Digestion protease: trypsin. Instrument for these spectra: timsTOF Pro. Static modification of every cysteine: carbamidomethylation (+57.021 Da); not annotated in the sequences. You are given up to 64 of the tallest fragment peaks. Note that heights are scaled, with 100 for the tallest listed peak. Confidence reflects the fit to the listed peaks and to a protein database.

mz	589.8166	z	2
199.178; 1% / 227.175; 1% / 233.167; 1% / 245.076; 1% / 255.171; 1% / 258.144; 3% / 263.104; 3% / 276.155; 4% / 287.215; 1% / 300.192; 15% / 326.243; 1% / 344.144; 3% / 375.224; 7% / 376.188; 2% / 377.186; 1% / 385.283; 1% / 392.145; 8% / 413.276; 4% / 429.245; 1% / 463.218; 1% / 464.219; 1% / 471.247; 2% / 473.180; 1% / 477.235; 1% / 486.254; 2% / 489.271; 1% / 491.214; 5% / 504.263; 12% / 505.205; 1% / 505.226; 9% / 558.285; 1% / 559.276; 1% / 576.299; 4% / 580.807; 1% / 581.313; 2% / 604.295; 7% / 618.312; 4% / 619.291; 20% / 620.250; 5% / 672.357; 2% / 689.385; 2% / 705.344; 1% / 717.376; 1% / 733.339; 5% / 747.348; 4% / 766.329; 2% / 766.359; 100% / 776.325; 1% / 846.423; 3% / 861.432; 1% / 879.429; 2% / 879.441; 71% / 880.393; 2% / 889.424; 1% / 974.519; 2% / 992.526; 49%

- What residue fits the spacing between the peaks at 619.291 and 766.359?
  The two peaks differ by 147.068; this matches phenylalanine (F), residue mass 147.068.

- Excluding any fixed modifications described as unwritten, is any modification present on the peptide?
  No modifications to list.

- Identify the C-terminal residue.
  Residue: lysine (K).

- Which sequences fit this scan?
  - SVILFDEVEK, confident

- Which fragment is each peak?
  y6: 766.359
y7: 879.441
y8: 992.526
y5: 619.291
b3: 300.192
y4: 504.263
LFDE internal: 505.226
FDE internal: 392.145
y3: 375.224
FDEV internal: 491.214
b4: 413.276
y2: 276.155
DEV internal: 344.144
FD internal: 263.104
y2-18: 258.144
y8-18: 974.519
LFD internal: 376.188
y4-18: 486.254
DE internal: 245.076
ILFD internal: 489.271
VIL internal: 326.243
precursor-18^2: 580.807
IL-28 internal: 199.178
IL internal: 227.175
y7-18: 861.432

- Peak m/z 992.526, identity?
  That's y8 at m/z 992.526, in other words the last 8 residues (ILFDEVEK), charge 1+.

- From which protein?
  ATPase AAA-2 domain protein (Amuc_0059, B2ULB6), residues 641 to 650.